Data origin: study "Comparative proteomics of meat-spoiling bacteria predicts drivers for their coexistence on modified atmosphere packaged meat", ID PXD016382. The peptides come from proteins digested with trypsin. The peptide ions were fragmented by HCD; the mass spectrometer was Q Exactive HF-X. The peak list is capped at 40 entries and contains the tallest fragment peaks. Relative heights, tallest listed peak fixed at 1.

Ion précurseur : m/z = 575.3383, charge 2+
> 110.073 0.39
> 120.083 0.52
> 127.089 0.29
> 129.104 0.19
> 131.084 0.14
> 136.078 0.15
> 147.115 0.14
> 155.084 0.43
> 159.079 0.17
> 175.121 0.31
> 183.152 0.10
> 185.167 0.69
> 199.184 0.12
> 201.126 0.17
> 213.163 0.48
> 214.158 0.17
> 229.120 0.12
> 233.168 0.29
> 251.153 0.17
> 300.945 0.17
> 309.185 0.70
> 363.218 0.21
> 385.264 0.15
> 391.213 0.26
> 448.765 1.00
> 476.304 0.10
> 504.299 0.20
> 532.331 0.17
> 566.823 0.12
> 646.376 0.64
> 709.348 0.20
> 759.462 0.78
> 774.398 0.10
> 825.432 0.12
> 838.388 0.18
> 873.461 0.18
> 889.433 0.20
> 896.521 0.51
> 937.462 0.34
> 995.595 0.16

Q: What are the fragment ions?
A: 175.121 = y1, 385.264 = y3, 532.331 = y4, 646.376 = y5, 759.462 = y6, 896.521 = y7, 448.765 = y7^2, 995.595 = y8, 155.084 = b2, 391.213 = b4, 504.299 = b5, 127.089 = a2, 363.218 = a4, 476.304 = a5, 566.823 = prec-NH3^2, 251.153 = internal HL, 110.073 = Imm-H, 120.083 = Imm-F

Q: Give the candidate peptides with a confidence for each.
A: GPVHLNFPLR, probability 0.99

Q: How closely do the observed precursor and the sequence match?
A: From the calculated m/z, 575.3300, an error of +14.4 ppm follows.

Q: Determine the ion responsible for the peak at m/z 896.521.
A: The identity of the m/z 896.521 peak is y7: the last 7 residues (HLNFPLR), charge 1+.